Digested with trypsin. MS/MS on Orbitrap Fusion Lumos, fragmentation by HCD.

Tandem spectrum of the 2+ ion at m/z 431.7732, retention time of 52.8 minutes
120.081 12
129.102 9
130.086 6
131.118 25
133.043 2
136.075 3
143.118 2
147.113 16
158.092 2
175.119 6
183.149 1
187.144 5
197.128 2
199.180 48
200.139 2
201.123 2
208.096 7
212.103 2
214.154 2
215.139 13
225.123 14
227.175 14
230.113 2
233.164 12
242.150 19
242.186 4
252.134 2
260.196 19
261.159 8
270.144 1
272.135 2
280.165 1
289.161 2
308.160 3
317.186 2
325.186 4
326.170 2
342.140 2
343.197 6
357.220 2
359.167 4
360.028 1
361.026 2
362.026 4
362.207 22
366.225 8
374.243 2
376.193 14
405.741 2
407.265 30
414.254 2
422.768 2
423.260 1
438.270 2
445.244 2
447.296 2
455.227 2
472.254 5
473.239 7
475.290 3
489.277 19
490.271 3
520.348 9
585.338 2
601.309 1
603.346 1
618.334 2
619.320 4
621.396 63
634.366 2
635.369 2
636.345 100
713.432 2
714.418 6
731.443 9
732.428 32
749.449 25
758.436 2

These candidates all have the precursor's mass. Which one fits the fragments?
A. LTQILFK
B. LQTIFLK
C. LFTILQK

The answer is B.

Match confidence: near certain
Annotation: [(621.396, "y5"), (732.428, "y6-NH3"), (407.265, "y3"), (749.449, "y6"), (362.207, "int(TIF)"), (242.150, "b2"), (260.196, "y2"), (147.113, "y1"), (225.123, "b2-NH3"), (215.139, "int(TI)"), (120.081, "Imm-F"), (233.164, "int(IF-CO)"), (731.443, "y6-H2O"), (129.102, "y1-H2O"), (520.348, "y4"), (261.159, "int(IF)"), (366.225, "y6-H2O 2+"), (130.086, "y1-NH3"), (343.197, "b3"), (187.144, "int(TI-CO)"), (325.186, "b3-H2O"), (242.186, "y2-H2O"), (475.290, "int(TIFL)"), (326.170, "b3-NH3"), (585.338, "b5-H2O"), (214.154, "a2"), (374.243, "int(IFL)"), (197.128, "int(TI-H2O)"), (230.113, "int(QT)"), (212.103, "int(QT-H2O)"), (438.270, "b4-H2O"), (422.768, "parent-H2O 2+"), (423.260, "parent-NH3 2+"), (603.346, "b5")]